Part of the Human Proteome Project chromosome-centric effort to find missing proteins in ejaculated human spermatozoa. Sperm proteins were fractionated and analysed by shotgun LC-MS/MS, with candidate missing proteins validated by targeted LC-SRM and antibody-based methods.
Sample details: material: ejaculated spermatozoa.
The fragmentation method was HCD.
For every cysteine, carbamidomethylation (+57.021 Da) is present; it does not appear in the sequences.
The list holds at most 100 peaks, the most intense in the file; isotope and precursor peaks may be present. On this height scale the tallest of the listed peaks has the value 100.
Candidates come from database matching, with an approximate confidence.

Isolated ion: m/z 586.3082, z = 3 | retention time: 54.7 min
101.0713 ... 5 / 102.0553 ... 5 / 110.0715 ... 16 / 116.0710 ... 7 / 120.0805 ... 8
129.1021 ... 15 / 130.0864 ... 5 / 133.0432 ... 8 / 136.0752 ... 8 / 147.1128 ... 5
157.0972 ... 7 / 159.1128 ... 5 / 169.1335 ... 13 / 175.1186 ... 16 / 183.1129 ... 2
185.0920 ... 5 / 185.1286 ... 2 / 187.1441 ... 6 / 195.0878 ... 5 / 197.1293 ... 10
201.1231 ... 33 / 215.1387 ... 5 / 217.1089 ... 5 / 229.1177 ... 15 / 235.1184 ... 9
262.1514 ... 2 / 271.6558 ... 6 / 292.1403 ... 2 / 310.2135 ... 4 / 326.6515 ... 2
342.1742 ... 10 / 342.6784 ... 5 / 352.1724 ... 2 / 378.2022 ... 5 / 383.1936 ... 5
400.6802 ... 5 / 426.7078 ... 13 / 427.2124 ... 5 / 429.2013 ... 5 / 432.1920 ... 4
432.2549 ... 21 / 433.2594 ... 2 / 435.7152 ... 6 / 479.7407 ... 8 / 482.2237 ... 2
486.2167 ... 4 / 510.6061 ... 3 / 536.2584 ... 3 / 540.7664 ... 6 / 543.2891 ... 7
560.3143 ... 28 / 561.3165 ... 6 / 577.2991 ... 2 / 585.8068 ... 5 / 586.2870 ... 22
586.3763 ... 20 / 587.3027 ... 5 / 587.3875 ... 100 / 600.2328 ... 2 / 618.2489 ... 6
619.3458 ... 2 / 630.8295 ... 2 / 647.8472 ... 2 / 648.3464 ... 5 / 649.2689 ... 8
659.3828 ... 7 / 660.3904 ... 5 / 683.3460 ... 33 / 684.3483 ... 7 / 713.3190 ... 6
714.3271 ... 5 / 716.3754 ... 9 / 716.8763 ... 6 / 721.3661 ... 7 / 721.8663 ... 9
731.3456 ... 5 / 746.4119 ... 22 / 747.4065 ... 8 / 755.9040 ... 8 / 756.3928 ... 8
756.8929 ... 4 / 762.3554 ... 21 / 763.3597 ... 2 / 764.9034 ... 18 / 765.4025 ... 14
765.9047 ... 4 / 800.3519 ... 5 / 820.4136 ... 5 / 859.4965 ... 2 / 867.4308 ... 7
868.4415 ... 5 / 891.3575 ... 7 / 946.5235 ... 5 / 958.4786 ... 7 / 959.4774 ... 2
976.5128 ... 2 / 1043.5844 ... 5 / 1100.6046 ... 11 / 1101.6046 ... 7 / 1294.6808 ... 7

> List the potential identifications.
VEPHGHGPSLSVQGLSR
Confidence: confident

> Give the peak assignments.
101.0713 immonium Q
102.0553 immonium E
110.0715 immonium H
157.0972 int. PS-CO
175.1186 y1
185.0920 int. PS
195.0878 int. HG
201.1231 a2
229.1177 b2
235.1184 int. PH
262.1514 y2
271.6558 y5-H2O^2
292.1403 int. PHG
429.2013 int. PHGH
432.2549 y4
433.2594 y4 13C
486.2167 int. PHGHG
540.7664 b11-H2O^2
543.2891 y5-NH3
560.3143 y5
561.3165 y5 13C
647.8472 y13^2
659.3828 y6
660.3904 y6 13C
716.3754 y14^2
716.8763 y14^2 13C
746.4119 y7
755.9040 y15-H2O^2
756.3928 y15-NH3^2
756.8929 y15-NH3^2 13C
764.9034 y15^2
765.4025 y15^2 13C
765.9047 y15^2 13C2
820.4136 y16-H2O^2
859.4965 y8
946.5235 y9
1043.5844 y10
1100.6046 y11
1101.6046 y11 13C
1294.6808 y13

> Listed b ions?
b2.

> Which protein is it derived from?
Zinc transporter ZIP3 (SLC39A3, Q9BRY0), residues 148 to 164.